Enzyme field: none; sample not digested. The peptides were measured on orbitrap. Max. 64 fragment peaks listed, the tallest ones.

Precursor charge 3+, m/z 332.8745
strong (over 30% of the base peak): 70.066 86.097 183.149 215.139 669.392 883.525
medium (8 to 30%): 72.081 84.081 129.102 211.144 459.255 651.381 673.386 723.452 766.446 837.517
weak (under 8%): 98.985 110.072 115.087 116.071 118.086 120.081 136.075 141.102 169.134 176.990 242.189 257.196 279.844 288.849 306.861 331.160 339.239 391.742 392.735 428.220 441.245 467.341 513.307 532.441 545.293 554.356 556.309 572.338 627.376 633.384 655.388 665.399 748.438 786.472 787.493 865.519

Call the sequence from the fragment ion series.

Given a precursor m/z of 332.8745 and a charge of 3+, the neutral mass equals 995.602 Da.

y series, read from the C-terminus, beginning at water plus a proton (19.018):
y1 118.086: +99.068 = V
y2 215.139: +97.053 = P
y(n) 545.293: +330.154 = a stretch of undetermined residues
y(n) 673.386: +128.093 = K
y(n) 786.472: +113.086 = L/I
y(n) 883.525: +97.053 = P
From the last y ion to the whole peptide (MH+): 113.08 = L/I

These singly charged ions give only part of the sequence: LPLK[330.154]PV. L stands for leucine or isoleucine, which have the same mass.

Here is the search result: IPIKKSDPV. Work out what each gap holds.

KSD weighs 330.154, for the gap of 330.154.
Total: 995.602 Da calculated, 995.602 Da from the precursor.

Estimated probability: 99%
Ion assignments: imm P = 70.066, imm V = 72.081, imm K-NH3 = 84.081, imm L/I = 86.097, y1+ = 118.086, a2+ = 183.149, b2+ = 211.144, y2+ = 215.139, int. IK = 242.189, int. KK = 257.196, int. KSD = 331.160, int. PIK = 339.239, b7++ = 391.742, int. KKSD = 459.255, y5+ = 545.293, int. PIKKSD = 669.392, y6+ = 673.386, y7+ = 786.472, y8-H2O+ = 865.519, y8+ = 883.525